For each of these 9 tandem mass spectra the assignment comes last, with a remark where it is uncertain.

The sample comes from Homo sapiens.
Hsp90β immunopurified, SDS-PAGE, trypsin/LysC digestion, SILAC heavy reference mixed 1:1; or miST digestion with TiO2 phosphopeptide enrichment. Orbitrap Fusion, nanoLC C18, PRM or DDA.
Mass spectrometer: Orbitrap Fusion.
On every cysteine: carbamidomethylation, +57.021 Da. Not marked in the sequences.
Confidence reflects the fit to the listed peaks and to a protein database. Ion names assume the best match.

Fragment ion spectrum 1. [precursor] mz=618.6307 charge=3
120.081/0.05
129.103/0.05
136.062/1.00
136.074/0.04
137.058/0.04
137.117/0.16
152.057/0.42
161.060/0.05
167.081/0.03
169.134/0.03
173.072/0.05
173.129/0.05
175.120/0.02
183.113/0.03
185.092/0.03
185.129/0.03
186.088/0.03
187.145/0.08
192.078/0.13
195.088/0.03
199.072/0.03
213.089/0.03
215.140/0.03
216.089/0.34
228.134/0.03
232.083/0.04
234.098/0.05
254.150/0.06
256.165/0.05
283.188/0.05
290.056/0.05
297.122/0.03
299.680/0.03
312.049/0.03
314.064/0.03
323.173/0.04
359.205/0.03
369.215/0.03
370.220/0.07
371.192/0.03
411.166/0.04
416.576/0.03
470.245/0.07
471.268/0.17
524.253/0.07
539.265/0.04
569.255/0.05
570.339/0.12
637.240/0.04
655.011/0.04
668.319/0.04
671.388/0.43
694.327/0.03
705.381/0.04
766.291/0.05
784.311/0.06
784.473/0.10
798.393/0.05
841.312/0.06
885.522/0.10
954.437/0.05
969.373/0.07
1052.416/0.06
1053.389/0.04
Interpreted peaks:
  283.188 y3
  370.220 y4
  471.268 y5
  570.339 y6
  671.388 y7
  784.473 y8
  885.522 y9
  254.150 b2
  841.312 b7
  969.373 b8
  137.117 y1-H2O
  323.173 b3-H3PO4
  470.245 b4-H3PO4
  637.240 b5-H2O
  766.291 b6-H2O
  1052.416 b9-H2O
  1053.389 b9-NH3
  120.081 imm. F
Match: R[Label:13C(6)15N(4)]SS[Phospho]FSEGQTLTVTSGAK[Label:13C(6)15N(2)] - moderate, 80% or R[Label:13C(6)15N(4)]S[Phospho]SFSEGQTLTVTSGAK[Label:13C(6)15N(2)] - very low, 15%
The peaks do not settle the modification site.

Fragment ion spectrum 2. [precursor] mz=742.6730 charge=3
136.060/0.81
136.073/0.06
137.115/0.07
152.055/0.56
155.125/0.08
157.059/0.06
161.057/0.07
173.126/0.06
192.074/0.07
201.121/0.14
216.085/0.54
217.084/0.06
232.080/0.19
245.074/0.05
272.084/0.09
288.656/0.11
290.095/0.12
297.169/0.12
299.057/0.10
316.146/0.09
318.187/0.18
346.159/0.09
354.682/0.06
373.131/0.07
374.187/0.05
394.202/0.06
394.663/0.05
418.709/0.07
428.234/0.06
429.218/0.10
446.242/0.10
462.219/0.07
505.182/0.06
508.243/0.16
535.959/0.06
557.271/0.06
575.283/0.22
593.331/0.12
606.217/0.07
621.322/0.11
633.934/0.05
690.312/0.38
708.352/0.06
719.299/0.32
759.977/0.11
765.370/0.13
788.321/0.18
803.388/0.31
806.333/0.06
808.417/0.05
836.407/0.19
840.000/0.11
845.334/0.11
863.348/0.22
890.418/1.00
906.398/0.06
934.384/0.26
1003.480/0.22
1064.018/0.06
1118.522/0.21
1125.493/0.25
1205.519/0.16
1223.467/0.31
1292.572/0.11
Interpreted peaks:
  155.125 y1
  318.187 y2
  446.242 y3
  575.283 y4
  690.312 y5
  803.388 y6
  890.418 y7
  1003.480 y8
  1118.522 y9
  1292.572 y11
  606.217 b5
  719.299 b6
  806.333 b7
  863.348 b8
  934.384 b9
  1223.467 b12
  137.115 y1-H2O
  428.234 y3-H2O
  429.218 y3-NH3
  557.271 y4-H2O
  394.202 b4-H3PO4
  508.243 b5-H3PO4
  621.322 b6-H3PO4
  708.352 b7-H3PO4
  788.321 b7-H2O
  354.682 b7-H3PO4(2+)
  394.663 b7-H2O(2+)
  765.370 b8-H3PO4
  845.334 b8-H2O
  836.407 b9-H3PO4
  418.709 b9-H3PO4(2+)
  462.219 b10-H3PO4(2+)
  1125.493 b12-H3PO4
  906.398 a9
  173.126 int IS-CO
  201.121 int IS
  245.074 int DE
  272.084 int SSD-H2O
  290.095 int SSD
  316.146 int SDI
  373.131 int DEQ
  136.073 imm. Y
Match: R[Label:13C(6)15N(4)]TGS[Phospho]NISGASSDISLDEQYK[Label:13C(6)15N(2)] - moderate, 70% or R[Label:13C(6)15N(4)]T[Phospho]GSNISGASSDISLDEQYK[Label:13C(6)15N(2)] - very low, 25%
The peaks do not settle the modification site.

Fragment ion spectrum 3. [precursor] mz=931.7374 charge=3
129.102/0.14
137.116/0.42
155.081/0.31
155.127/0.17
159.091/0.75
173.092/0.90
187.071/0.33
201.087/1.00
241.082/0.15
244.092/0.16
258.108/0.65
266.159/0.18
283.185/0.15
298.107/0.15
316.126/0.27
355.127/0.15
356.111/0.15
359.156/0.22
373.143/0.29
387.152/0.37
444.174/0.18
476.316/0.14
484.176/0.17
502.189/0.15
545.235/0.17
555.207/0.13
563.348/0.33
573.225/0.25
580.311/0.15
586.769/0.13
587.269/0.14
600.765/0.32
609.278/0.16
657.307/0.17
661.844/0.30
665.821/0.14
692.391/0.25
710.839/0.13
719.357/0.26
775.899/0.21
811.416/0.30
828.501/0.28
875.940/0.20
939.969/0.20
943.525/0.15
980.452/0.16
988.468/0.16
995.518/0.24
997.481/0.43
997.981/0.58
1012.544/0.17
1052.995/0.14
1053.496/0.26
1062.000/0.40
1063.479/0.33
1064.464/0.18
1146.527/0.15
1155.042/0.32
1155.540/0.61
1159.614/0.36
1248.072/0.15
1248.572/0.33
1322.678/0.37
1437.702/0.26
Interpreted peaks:
  155.127 y1
  283.185 y2
  476.316 y4
  563.348 y5
  692.391 y6
  828.501 y7
  943.525 y8
  710.839 y11(2+)
  201.087 b2
  258.108 b3
  387.152 b4
  573.225 b5
  137.116 y1-H2O
  266.159 y2-NH3
  1012.544 y9-H3PO4
  1159.614 y10-H3PO4
  580.311 y10-H3PO4(2+)
  1322.678 y11-H3PO4
  661.844 y11-H3PO4(2+)
  1437.702 y12-H3PO4
  719.357 y12-H3PO4(2+)
  775.899 y13-H3PO4(2+)
  811.416 y14-H3PO4(2+)
  875.940 y15-H3PO4(2+)
  939.969 y16-H3PO4(2+)
  980.452 y16-NH3(2+)
  997.481 y17-H3PO4(2+)
  1062.000 y18-H3PO4(2+)
  1155.042 y19-H3PO4(2+)
  1248.072 y21-H3PO4(2+)
  173.092 a2
  359.156 a4
  545.235 a5
  187.071 int EG
  244.092 int DQ
  316.126 int EW
  444.174 int DQEA
  502.189 int EGEW
  159.091 imm. W
  997.981 y17-H3PO4(2+) iso1
  1155.540 y19-H3PO4(2+) iso1
  1248.572 y21-H3PO4(2+) iso1
Match: AEGEWEDQEALDYFS[Phospho]DK[Label:13C(6)15N(2)]ESGK[Label:13C(6)15N(2)]QK[Label:13C(6)15N(2)] - very high, 99%
Modified residues: phosphorylation on S15, a heavy SILAC label on K17, a heavy SILAC label on K21 and a heavy SILAC label on K23
Elemental formula: C98[13C]18H170N23[15N]6O48P
Monoisotopic mass: 2792.1917 Da
Cleavages seen: 12 of 22

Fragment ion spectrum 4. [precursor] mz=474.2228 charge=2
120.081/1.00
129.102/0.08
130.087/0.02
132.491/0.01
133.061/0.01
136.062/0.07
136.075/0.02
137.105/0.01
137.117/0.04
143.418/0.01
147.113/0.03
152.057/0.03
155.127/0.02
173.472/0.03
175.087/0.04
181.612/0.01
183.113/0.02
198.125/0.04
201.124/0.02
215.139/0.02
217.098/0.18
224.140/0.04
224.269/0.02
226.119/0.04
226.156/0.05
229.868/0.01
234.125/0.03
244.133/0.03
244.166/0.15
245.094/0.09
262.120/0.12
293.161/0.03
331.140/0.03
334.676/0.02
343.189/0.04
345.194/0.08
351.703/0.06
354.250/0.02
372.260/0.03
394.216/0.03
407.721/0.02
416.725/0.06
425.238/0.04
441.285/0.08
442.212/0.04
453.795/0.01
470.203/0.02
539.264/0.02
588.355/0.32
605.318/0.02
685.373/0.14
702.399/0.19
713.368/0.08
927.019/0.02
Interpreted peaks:
  147.113 y1
  244.166 y2
  372.260 y3
  539.264 y4
  262.120 b2
  129.102 y1-H2O
  130.087 y1-NH3
  226.156 y2-H2O
  354.250 y3-H2O
  441.285 y4-H3PO4
  588.355 y5-H3PO4
  702.399 y6-H3PO4
  351.703 y6-H3PO4(2+)
  245.094 b2-NH3
  234.125 a2
  425.238 prec-H3PO4(2+)
  120.081 imm. F
Match: FNFS[Phospho]KPK - very high, 99%
Modified residues: phosphorylation on S4
Elemental formula: C42H63N10O13P
Monoisotopic mass: 946.4314 Da
Cleavages seen: 5 of 6

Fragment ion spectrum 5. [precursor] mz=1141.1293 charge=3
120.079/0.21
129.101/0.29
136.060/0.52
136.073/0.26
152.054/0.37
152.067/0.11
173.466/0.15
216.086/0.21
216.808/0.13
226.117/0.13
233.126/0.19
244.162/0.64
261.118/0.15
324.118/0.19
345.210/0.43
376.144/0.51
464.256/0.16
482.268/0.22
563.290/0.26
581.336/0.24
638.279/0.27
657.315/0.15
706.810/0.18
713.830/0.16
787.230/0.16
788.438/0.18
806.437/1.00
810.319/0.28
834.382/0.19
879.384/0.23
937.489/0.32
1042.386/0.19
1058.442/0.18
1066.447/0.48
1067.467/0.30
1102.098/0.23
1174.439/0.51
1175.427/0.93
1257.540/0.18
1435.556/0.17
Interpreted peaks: no assignments
Match: unassigned

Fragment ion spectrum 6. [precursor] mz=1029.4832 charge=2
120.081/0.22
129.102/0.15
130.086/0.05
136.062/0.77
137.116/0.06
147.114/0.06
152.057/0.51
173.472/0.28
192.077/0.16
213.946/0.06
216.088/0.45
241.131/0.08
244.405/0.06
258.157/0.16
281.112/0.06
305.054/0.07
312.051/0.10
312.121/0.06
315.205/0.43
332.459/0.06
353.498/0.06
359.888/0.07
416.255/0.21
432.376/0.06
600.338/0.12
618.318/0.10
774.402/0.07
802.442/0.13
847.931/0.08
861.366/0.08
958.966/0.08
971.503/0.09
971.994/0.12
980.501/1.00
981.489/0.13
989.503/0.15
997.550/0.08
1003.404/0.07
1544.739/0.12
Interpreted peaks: no assignments
Match: no peptide assigned

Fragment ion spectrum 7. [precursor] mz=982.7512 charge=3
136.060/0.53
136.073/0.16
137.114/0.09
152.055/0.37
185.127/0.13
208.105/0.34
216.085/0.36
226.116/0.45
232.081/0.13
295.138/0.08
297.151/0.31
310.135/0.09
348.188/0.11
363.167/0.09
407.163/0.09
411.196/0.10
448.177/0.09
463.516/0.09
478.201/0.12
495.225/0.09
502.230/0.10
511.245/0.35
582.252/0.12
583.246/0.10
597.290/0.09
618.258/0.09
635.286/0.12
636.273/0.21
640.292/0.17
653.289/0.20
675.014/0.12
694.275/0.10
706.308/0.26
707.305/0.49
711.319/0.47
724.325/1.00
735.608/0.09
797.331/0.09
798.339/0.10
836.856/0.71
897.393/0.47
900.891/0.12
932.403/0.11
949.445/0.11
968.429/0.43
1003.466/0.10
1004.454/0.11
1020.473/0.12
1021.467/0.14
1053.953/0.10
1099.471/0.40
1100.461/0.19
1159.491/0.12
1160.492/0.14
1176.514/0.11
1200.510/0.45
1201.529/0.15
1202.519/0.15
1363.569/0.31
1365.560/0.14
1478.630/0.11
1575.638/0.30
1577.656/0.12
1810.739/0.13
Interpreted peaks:
  185.127 y1
  348.188 y2
  511.245 y3
  640.292 y4
  711.319 y5
  897.393 y6
  968.429 y7
  1099.471 y8
  1200.510 y9
  1363.569 y10
  1478.630 y11
  1575.638 y12
  836.856 y13(2+)
  495.225 b5
  582.252 b6
  653.289 b7
  724.325 b8
  411.196 b9(2+)
  949.445 b10
  1020.473 b11
  694.275 y5-NH3
  407.163 b4-NH3
  478.201 b5-NH3
  635.286 b7-H2O
  636.273 b7-NH3
  706.308 b8-H2O
  707.305 b8-NH3
  932.403 b10-NH3
  1003.466 b11-NH3
  502.230 b11-NH3(2+)
  1176.514 b13-H3PO4
  226.116 int PQ
  297.151 int APQ
  310.135 int PPD
  136.073 imm. Y
  1004.454 b11-NH3 iso1
  1021.467 b11 iso1
  1100.461 y8 iso1
  1201.529 y9 iso1
  1202.519 y9 iso2
Match: QSHAASAAPQASS[Phospho]PPDYTMAWAEYYR[Label:13C(6)15N(4)] - moderate, 75% or QSHAASAAPQAS[Phospho]SPPDYTMAWAEYYR[Label:13C(6)15N(4)] - very low, 25%
The peaks do not settle the modification site.

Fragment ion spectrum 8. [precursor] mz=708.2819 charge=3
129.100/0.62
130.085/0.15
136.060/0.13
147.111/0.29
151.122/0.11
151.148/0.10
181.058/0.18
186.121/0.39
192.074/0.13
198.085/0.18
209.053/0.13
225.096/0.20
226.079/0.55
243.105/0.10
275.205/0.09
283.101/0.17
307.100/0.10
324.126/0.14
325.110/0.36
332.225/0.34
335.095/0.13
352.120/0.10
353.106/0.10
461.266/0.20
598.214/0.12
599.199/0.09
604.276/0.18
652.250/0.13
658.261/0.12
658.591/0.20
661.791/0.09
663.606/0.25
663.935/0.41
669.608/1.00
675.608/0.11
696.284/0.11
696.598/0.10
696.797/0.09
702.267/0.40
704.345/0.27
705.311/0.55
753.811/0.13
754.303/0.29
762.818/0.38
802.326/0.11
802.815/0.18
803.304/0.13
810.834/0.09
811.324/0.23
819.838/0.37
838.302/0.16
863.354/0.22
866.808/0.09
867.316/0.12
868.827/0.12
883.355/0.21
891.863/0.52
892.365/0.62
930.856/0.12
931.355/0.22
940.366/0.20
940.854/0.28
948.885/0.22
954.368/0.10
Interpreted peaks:
  147.111 y1
  275.205 y2
  332.225 y3
  461.266 y4
  704.345 y6
  754.303 y12(2+)
  868.827 y14(2+)
  940.854 y16(2+)
  243.105 b2
  129.100 y1-H2O
  130.085 y1-NH3
  604.276 y10-H3PO4(2+)
  661.791 y11-H3PO4(2+)
  705.311 y12-H3PO4(2+)
  762.818 y13-H3PO4(2+)
  803.304 y13-NH3(2+)
  819.838 y14-H3PO4(2+)
  863.354 y15-H3PO4(2+)
  891.863 y16-H3PO4(2+)
  948.885 y17-H3PO4(2+)
  225.096 b2-H2O
  226.079 b2-NH3
  283.101 b3-NH3
  598.214 b6-H2O
  599.199 b6-NH3
  675.608 prec-H3PO4(3+)
  702.267 prec-H2O(3+)
  186.121 int GK
  892.365 y16-H3PO4(2+) iso1
Match: QNGSNDSDRYS[Phospho]DNEEGKK - high, 85% or QNGSNDS[Phospho]DRYSDNEEGKK - very low, 10%
The peaks do not settle the modification site.
Modified residues: phosphorylation on S11
Elemental formula: C79H124N27O40P
Monoisotopic mass: 2121.8236 Da
Cleavages seen: 8 of 17

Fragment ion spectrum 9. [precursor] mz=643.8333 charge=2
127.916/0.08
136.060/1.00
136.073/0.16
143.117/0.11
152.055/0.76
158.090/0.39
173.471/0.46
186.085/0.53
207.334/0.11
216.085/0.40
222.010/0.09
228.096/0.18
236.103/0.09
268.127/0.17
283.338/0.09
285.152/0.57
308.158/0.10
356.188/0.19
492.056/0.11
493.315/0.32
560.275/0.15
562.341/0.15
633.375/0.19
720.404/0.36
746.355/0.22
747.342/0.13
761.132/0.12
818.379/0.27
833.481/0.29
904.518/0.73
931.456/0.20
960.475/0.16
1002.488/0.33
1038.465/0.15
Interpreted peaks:
  493.315 y4
  818.379 y7
  931.456 y8
  1002.488 y9
  186.085 b2
  285.152 b3
  356.188 b4
  562.341 y5-H3PO4
  633.375 y6-H3PO4
  720.404 y7-H3PO4
  833.481 y8-H3PO4
  904.518 y9-H3PO4
  268.127 b3-NH3
  158.090 a2
Match: NAVALSAS[Phospho]PQLK[Label:13C(6)15N(2)] - very high, 99%
Modified residues: phosphorylation on S8 and a heavy SILAC label on K12
Elemental formula: C46[13C]6H92N13[15N]2O20P
Monoisotopic mass: 1285.6523 Da
Cleavages seen: 5 of 11